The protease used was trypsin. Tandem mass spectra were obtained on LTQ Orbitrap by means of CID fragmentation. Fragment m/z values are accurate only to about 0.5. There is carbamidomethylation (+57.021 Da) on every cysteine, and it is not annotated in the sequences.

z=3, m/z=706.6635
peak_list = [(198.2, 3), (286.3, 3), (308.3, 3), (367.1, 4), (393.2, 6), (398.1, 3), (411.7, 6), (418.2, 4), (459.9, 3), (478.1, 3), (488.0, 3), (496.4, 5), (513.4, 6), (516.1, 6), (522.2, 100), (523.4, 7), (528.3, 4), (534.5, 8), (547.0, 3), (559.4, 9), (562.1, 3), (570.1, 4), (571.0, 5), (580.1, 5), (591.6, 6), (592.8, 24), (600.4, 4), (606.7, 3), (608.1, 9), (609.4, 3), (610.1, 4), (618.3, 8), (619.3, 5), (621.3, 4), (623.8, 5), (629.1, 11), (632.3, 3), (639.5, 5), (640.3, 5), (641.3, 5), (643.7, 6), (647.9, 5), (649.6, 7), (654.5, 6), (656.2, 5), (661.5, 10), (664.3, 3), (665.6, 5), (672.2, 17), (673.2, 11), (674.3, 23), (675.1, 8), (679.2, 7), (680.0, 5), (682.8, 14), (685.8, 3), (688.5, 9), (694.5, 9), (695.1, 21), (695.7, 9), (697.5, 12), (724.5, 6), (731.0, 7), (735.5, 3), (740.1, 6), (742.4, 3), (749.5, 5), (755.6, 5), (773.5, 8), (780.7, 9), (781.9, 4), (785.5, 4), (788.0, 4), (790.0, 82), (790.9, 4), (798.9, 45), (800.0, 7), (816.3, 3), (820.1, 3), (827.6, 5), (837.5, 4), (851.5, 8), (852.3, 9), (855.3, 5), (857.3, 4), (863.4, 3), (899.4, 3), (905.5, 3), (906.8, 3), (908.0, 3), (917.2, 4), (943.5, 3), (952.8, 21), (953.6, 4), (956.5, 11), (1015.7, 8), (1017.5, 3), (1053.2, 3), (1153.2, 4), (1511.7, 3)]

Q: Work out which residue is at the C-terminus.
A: That is arginine (R).

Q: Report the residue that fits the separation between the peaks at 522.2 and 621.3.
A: The spacing comes out at 99.1. That corresponds to valine (V), residue mass 99.1.

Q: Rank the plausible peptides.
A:
  DVAMAALTNQFTM[+15.9949]SVESMR, probability 99%

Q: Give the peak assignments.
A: 393.2 = y3; 522.2 = y4; 621.3 = y5; 956.5 = y8; 780.7 = y13²⁺; 851.5 = y15²⁺; 917.2 = y16²⁺; 952.8 = y17²⁺; 286.3 = b3; 559.4 = b6; 773.5 = b8; 1015.7 = b10; 798.9 = b15²⁺; 837.5 = y7-H2O; 654.5 = b7-H2O; 790.0 = b15-H2O²⁺